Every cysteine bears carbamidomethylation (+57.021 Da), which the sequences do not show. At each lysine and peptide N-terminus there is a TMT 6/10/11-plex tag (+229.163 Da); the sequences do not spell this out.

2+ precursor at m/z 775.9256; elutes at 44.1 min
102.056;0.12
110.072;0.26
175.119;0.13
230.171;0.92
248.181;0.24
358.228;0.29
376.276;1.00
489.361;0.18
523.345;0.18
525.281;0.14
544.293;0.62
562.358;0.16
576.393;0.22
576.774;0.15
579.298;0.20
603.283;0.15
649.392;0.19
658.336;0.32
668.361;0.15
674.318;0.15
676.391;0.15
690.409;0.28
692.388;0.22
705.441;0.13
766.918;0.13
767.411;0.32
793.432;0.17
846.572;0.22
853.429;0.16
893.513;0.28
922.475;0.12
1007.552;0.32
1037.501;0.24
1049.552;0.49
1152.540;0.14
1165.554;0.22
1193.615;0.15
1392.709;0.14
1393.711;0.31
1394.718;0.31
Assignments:
376.276,y1 +K
562.358,y2 +W
649.392,y3 +S
893.513,y5 +PF
1007.552,y6 +N
1193.615,y8 +AD
358.228,b1 +Q
544.293,b3 +AD
658.336,b4 +N
766.918,precursor-18^2
767.411,precursor-17^2
230.171,whole tag
Hits:
1. QADNPFSWK - very strong, 99%
Mods: only the fixed ones | Formula: C66[13C]8H109N15[15N]2O19 | Calculated mass: 1549.8295 Da | Error: +4.6 ppm | Matched intensity: 46% | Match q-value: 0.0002 | From protein: Solute carrier family 12 member 7 (Slc12a7, Q5RK27) | Location: 801-809 | Species: Rattus norvegicus | Order not fixed by the main ion series: A2-D3, P5-F6
Probably mixed in: YADLTEDQLPSCESLK [z=3] - y2 489.361, y3 576.393, b3 579.298, b5 793.432, b6 922.475, b7 1037.501, y7 1049.552, b8 1165.554

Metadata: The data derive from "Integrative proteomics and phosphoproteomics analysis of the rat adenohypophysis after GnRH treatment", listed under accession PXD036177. Material from Rattus norvegicus was analysed. Experimental condition: material: adenohypophysis; multiplexed conditions: negative control and GnRH (gonadorelin) treated. Proteolysis was carried out with trypsin. The measurements used Q Exactive HF as the mass spectrometer and HCD for fragmentation.